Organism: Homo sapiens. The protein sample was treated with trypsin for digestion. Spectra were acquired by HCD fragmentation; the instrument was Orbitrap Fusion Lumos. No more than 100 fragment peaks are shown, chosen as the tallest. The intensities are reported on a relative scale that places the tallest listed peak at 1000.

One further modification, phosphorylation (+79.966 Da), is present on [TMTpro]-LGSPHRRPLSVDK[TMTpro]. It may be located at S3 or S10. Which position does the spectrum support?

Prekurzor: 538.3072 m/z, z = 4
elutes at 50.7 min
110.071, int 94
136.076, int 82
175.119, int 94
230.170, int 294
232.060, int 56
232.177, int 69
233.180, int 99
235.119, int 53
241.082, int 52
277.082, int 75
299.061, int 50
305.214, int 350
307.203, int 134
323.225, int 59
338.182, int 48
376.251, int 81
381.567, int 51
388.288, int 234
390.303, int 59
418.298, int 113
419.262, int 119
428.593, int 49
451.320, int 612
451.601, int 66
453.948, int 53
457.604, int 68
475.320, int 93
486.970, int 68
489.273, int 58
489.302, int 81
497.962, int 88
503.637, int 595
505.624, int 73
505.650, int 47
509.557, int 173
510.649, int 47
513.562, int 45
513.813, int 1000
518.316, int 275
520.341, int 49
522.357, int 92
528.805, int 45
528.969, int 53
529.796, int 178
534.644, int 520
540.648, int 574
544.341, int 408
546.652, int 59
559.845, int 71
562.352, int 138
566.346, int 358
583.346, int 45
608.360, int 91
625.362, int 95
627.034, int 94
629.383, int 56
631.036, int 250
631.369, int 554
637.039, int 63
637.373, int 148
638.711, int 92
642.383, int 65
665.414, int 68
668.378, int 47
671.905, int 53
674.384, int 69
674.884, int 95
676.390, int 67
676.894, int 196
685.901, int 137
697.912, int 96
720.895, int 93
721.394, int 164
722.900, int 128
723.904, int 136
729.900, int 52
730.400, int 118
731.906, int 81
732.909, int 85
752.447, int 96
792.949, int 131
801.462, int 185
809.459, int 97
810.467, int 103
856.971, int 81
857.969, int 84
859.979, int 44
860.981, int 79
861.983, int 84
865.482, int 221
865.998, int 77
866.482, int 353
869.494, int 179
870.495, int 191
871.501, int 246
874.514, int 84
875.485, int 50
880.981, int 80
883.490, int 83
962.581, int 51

Placement on S3 fits y10+++ at 503.637, y7++ at 559.845 and y4+ at 752.447; placement on S10 does not. The residue carrying it is S3: [TMTpro]-LGS[Phospho]PHRRPLSVDK[TMTpro].

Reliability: 98%
Peak assignments:
y1+	451.320
y2+	566.346
y3+	665.414
y4+	752.447
y6+	962.581
y7++	559.845
y10+++	503.637
b1+	418.298
b2+	475.320
y8-NH3++	629.383
y9-NH3++	697.912
b3-H3PO4+	544.341
b12-H3PO4++	801.462
a1+	390.303
precursor-H3PO4++++	513.813
H immonium	110.071
whole tag	305.214